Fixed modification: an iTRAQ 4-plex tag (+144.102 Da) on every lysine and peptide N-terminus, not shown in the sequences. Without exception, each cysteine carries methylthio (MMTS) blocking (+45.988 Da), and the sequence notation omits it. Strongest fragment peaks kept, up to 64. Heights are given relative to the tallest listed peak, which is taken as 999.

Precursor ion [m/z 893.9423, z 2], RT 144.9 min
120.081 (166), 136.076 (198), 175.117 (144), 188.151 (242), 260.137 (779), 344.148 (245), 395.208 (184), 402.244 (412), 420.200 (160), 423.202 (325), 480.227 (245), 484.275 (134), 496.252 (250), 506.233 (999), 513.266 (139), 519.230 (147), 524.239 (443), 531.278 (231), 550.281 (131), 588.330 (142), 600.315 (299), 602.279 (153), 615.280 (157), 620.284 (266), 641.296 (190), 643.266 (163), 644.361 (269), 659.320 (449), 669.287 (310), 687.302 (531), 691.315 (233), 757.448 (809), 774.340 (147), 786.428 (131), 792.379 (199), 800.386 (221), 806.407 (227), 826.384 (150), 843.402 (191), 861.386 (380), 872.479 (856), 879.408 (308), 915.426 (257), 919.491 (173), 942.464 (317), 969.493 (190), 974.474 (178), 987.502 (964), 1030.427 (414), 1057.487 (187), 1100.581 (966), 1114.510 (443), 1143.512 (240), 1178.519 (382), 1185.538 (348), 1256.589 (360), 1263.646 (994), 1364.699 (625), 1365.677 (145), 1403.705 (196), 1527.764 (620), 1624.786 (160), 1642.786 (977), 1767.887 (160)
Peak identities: 175.12 y1 +R, 402.24 y4 +GVA, 531.28 y5 +E, 644.36 y6 +I, 757.45 y7 +I, 872.48 y8 +D, 987.50 y9 +D, 1100.58 y10 +I, 1263.65 y11 +Y, 1364.70 y12 +T, 1527.76 y13 +Y, 260.14 b1 +D, 423.20 b2 +Y, 524.24 b3 +T, 687.30 b4 +Y, 800.39 b5 +I, 915.43 b6 +D, 1030.43 b7 +D, 1143.51 b8 +I, 1256.59 b9 +I, 513.27 y5-H2O, 969.49 y9-H2O, 506.23 b3-H2O, 669.29 b4-H2O, 395.21 a2, 496.25 a3, 136.08 Imm-Y
Possible identities:
* DYTYIDDIIEGVAR, probability 99%
Chemical formula: C77[13C]3H123N18[15N]O27
Precursor error: -11.5 ppm
Share of listed intensity explained: 59%
Taxon: Acidithiobacillus ferrooxidans
Observed mass: 1785.870 Da
Residues the ladder does not order: G11-A13

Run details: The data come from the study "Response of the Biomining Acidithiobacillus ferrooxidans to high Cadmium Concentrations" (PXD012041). The sample derives from Acidithiobacillus ferrooxidans ATCC 53993. Conditions of this sample: strain: ATCC 53993; material: cells; itraq mix: control (114), adapted to 100 mM CdSO4 (115), 60 min shock in 75 mM CdSO4 (116). Cleaved with trypsin. What were the spectra measured on? TripleTOF 5600.